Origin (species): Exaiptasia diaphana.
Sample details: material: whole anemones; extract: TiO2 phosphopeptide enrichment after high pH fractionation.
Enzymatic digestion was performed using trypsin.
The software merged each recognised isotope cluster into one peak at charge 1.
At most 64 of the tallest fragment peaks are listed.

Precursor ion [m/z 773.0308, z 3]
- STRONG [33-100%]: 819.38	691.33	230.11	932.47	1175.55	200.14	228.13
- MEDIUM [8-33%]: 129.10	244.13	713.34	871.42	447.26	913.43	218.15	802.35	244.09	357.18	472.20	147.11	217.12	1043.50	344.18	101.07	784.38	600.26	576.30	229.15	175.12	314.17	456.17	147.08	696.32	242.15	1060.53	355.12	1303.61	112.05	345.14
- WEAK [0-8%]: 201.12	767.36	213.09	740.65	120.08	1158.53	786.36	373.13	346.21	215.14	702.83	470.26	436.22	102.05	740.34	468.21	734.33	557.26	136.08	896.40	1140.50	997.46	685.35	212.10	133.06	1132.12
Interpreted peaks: y7+ at 819.38, y6+ at 691.33, int. TQ at 230.11, y8+ at 932.47, y10+ at 1175.55, a2+ at 200.14, b2+ at 228.13, y1-H2O+ at 129.10, b6+ at 713.34, y4+ at 447.26, b8+ at 913.43, y2+ at 218.15, y7-NH3+ at 802.35, int. DQ at 244.09, b3+ at 357.18, b4+ at 472.20, y1+ at 147.11, y9-NH3+ at 1043.50, imm(Q) at 101.07, b7+ at 784.38, b5+ at 600.26, y5+ at 576.30, int. LAE at 314.17, b6-NH3+ at 696.32, int. QL at 242.15, y9+ at 1060.53, int. EDQ-H2O at 355.12, y11+ at 1303.61, int. TQD at 345.14, y2-NH3+ at 201.12, y13++ at 767.36, y10-NH3+ at 1158.53, int. EDQ at 373.13, y3+ at 346.21, y12++ at 702.83, imm(E) at 102.05, b8-NH3+ at 896.40, b9-NH3+ at 997.46, a6+ at 685.35, int. TQ-H2O at 212.10
Peptide call: NLEDQLAETQDQLQDETQAK
Posterior probability: 99%
Modified residues: none
Monoisotopic mass: 2316.0717 Da
Error: -0.5 ppm
Explained intensity: 78%
Bond coverage: 18 of 19
Protein match: Uncharacterized protein (A0A913XA20)
Species: Exaiptasia diaphana
Order not shown by the fragments: N1-L2